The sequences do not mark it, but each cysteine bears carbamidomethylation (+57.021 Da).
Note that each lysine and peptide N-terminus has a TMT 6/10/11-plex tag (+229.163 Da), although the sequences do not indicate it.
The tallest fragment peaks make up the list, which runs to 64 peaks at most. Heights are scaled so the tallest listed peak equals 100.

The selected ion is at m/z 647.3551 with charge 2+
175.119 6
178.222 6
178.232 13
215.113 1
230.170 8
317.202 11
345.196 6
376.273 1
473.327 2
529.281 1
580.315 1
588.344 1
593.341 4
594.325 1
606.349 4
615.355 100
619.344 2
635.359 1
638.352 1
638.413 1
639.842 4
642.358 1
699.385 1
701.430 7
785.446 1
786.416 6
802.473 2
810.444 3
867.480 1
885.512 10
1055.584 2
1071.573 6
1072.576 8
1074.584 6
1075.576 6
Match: DM(ox)TLGSVLGR, 99%
Modifications: oxidation on M2 | Share of listed intensity explained: 69% | Bond coverage: 5 of 9 | Protein match: Peroxisomal acyl-coenzyme A oxidase 1 (Acox1, P07872) | Location: 614-623
Identified fragments: 615.355 = precursor-CH4SO²⁺ | 317.202 = a1 | 885.512 = y9-CH4SO | 230.170 = intact tag | 701.430 = y7 | 175.119 = y1 | 786.416 = b6-CH4SO | 345.196 = b1 | 802.473 = y8 | 588.344 = y6 | 215.113 = y2-NH3 | 638.352 = precursor-H2O²⁺ | 785.446 = y8-NH3 | 699.385 = b5-CH4SO | 529.281 = b3-CH4SO

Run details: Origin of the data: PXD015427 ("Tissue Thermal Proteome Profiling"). Organism(s): Rattus norvegicus. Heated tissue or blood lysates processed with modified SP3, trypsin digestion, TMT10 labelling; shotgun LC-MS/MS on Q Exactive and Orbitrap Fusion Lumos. The digesting enzyme was trypsin. Precursor fragmentation: HCD.